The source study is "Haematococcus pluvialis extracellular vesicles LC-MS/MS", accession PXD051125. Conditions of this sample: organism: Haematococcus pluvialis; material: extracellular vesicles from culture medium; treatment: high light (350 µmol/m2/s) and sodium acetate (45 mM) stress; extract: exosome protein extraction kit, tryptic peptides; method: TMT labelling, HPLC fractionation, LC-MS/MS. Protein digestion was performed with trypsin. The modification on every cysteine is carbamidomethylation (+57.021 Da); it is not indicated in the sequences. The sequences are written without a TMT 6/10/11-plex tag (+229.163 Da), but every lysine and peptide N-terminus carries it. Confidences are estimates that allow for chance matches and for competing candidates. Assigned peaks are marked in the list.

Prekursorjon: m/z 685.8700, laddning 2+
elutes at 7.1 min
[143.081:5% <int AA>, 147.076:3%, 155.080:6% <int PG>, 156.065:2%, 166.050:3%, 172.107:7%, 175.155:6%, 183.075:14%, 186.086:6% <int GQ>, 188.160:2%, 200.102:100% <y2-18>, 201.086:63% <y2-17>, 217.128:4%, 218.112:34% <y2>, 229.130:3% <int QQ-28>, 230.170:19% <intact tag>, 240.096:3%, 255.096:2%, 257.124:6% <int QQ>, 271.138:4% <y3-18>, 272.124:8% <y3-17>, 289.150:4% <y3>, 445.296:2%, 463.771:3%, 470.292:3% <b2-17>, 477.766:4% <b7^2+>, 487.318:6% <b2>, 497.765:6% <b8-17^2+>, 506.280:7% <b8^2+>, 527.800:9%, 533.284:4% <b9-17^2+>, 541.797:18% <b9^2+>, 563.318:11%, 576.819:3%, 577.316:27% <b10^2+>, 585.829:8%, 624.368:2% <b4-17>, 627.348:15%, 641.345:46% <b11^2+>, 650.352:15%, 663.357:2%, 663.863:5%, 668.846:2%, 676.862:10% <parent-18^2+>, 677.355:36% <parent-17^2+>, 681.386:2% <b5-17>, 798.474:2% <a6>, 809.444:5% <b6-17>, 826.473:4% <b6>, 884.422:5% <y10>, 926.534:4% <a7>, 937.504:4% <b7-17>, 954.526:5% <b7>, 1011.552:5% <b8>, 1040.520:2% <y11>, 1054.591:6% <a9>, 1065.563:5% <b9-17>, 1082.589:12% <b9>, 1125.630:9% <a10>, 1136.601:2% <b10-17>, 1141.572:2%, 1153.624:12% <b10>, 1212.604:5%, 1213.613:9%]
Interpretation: TRPGGQQGAAQA (confidence 0.99)
Modifications: only the fixed ones
Elemental formula: C53[13C]4H96N19[15N]O19
Precursor error: -0.8 ppm
Matched intensity: 79%
Bonds covered: 8 of 11
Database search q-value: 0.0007
Stretches of unproven order: P3-Q6